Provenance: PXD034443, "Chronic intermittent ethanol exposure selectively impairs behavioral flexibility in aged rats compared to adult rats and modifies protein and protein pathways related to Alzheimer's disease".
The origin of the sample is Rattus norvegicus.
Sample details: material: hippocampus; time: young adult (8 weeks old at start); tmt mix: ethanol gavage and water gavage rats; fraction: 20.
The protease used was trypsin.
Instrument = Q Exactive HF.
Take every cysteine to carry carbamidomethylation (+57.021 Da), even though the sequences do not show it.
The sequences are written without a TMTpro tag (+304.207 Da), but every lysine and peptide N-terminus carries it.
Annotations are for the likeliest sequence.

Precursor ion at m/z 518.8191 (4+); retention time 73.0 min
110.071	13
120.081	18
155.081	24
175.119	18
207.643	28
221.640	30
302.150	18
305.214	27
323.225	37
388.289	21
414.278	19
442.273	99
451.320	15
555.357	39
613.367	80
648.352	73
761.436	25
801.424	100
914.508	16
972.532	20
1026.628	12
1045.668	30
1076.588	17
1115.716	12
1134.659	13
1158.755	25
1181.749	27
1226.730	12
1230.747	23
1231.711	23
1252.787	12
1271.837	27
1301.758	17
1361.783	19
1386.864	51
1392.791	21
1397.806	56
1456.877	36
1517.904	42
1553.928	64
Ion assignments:
110.071 → imm. H
175.119 → y1
221.640 → b1^2
305.214 → intact tag
414.278 → a1
442.273 → b1
555.357 → b2
613.367 → y5
801.424 → b4
914.508 → b5
1045.668 → y6
1158.755 → y7
1271.837 → y8
1386.864 → y9
1517.904 → y10
Peptide call: HLMDLLKPELVR (0.99)
Monoisotopic mass: 2071.2473 Da
Error: -0.0 ppm
Matched intensity: 49%
Bonds covered: 8 of 11
Source protein: Tubulin gamma complex component 3 (Tubgcp3, A0A8I6GLP6)
Residues: 604-615
Taxon: Rattus norvegicus
Precursor neutral mass: 2071.247 Da
Stretches of unproven order: P8-V11